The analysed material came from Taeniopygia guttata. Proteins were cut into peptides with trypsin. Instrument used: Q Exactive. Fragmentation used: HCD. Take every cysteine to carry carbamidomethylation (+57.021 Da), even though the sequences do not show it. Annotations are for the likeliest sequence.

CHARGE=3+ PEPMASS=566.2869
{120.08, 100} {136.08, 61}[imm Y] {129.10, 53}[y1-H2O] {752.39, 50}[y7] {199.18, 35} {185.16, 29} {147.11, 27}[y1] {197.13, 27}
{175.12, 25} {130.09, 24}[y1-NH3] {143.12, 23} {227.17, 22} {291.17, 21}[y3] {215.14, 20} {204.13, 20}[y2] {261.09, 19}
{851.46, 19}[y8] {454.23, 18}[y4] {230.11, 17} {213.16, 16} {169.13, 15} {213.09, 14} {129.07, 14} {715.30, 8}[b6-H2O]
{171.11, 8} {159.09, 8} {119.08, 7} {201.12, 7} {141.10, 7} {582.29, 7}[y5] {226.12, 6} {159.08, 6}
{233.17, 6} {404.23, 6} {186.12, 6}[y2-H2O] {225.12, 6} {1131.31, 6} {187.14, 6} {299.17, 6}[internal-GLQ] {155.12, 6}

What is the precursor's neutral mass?
1695.839 Da, i.e. (m/z − 1.00728) × 3.

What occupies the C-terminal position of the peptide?
Lysine, symbol K.

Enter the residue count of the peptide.
Its length is 15 residues.

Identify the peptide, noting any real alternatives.
- EEMELTLVGLQYSGK (confidence 99%)

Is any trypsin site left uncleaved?
No site was missed.

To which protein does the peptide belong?
ARF like GTPase 8B (ARL8B, A0A674GW65), residues 138 to 152 (shared; other genes: 1).